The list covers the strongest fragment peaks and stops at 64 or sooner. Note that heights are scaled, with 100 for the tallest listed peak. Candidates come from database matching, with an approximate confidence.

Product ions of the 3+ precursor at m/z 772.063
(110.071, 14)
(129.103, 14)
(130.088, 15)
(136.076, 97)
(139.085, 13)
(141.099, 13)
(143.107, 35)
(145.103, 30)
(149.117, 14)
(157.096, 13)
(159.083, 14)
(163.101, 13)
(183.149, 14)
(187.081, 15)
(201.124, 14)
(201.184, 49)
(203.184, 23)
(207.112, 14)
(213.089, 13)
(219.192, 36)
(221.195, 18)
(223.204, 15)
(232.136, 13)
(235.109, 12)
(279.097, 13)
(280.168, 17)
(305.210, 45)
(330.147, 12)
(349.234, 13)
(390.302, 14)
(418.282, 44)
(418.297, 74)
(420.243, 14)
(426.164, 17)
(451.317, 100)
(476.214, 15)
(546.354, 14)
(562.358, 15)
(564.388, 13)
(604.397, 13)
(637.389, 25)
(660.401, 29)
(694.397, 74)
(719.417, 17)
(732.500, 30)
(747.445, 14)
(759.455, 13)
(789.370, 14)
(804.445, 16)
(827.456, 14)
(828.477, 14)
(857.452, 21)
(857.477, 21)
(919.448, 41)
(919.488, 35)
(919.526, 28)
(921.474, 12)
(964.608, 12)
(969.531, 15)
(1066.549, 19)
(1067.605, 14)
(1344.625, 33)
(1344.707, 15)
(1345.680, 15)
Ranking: {"(+304.21)-IQNSGDFYDLYGGEK(+304.21)": "99%"}
Calculated monoisotopic mass: 2313.1739 Da | Bond coverage: 12 of 14 | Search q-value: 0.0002 | Protein: Tyrosine-protein phosphatase non-receptor type (PTPN6, A0ABI7YN24) | Species: Felis catus | Precursor neutral mass: 2313.167 Da | Order not shown by the fragments: Y8-D9, G13-E14
Peak identities: 451.317 y1 | 136.076 Imm-Y | 418.297 b1 | 694.397 y4 | 919.488 b6 | 1344.625 b9 | 660.401 b3 | 637.389 y3 | 857.477 y5 | 1066.549 b7 | 426.164 int DFY | 804.445 b5 | 562.358 y2-H2O | 390.302 a1 | 546.354 b2 | 747.445 b4

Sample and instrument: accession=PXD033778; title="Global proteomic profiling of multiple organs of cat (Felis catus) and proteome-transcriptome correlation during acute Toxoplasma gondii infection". The sample comes from Felis catus. Conditions of this sample: time: 7 days post-infection. Digestion of the proteins employed trypsin. MS instrument: TripleTOF 5600.